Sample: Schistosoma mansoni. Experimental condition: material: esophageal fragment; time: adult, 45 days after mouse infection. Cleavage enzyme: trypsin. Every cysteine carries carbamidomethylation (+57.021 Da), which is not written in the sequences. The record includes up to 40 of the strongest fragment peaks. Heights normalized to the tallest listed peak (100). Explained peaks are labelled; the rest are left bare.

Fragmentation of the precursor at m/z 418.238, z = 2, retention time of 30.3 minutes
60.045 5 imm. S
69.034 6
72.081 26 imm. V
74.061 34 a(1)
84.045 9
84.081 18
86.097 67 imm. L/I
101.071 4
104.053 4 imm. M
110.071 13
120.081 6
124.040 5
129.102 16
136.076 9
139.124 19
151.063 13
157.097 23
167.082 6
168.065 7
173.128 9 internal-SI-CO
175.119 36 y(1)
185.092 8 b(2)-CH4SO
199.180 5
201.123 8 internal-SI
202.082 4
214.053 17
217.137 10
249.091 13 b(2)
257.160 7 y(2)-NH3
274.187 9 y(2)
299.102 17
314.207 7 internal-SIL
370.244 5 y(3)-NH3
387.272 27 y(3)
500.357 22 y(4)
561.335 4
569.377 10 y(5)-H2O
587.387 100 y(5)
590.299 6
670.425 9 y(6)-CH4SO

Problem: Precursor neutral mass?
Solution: Applying (m/z − 1.00728) × 2 yields 834.461 Da.

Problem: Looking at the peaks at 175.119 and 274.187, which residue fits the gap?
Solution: Difference 99.068, in line with valine (V) (residue mass 99.068).

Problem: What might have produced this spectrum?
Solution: TM(ox)SILVR
How sure: confident

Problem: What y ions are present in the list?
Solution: y1, y2, y3, y4 and y5.